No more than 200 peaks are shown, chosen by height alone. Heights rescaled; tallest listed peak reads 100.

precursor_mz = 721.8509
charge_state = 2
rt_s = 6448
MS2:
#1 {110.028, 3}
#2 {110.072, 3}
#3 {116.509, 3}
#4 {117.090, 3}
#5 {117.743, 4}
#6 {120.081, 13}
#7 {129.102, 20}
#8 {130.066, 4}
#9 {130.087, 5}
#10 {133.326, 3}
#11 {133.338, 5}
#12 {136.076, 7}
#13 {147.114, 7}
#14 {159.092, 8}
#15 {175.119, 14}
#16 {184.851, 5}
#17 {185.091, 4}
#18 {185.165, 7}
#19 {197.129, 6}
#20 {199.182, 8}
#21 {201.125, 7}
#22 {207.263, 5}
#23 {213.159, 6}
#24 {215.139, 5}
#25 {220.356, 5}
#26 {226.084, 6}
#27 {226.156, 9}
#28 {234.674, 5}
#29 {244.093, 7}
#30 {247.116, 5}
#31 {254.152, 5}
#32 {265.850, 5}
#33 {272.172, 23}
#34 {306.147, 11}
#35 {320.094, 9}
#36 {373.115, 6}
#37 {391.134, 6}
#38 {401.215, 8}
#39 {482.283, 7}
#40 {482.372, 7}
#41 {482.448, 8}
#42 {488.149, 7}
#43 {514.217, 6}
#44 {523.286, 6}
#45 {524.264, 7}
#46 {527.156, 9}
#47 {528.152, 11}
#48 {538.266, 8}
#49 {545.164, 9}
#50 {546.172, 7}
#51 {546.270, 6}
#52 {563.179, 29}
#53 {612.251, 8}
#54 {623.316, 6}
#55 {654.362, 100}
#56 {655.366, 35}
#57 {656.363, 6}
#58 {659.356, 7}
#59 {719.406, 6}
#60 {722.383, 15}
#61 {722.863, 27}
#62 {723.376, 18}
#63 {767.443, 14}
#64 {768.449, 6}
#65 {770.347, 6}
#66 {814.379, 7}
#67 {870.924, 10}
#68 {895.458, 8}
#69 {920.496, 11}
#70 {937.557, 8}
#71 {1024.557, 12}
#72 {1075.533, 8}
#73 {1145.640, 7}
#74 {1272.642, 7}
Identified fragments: y1 175.119, y2 272.172, y3 401.215, y6 654.362, y7 767.443, y9 937.557, b2 244.093, b3 391.134, b5 563.179, b2-H2O 226.084, b3-H2O 373.115, b4-H2O 488.149, b5-H2O 545.164, int PGV 254.152, int M[Oxidation]DG 320.094, b5-H2O isotope 546.172, y6 isotope 655.366, y6 2nd isotope 656.363, y7 isotope 768.449
Call: [Formyl]-SQM[Oxidation]DGLIPGVEPR (0.80); alternatively S[Formyl]QM[Oxidation]DGLIPGVEPR (0.05)
Source protein: Nucleolar protein 58 (NOP58, Q9Y2X3)
Location: 121-133
Observed mass: 1441.687 Da

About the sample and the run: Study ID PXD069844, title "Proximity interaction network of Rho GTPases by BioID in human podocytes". Organism: Homo sapiens. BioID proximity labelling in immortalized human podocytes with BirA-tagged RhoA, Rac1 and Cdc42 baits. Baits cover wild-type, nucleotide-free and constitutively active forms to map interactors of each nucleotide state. Recorded for this sample: material: immortalized podocytes, streptavidin pulldown; treatment: BioID bait Cdc42; genotype: wild type. Protease used: trypsin. Acquisition instrument: Orbitrap Fusion.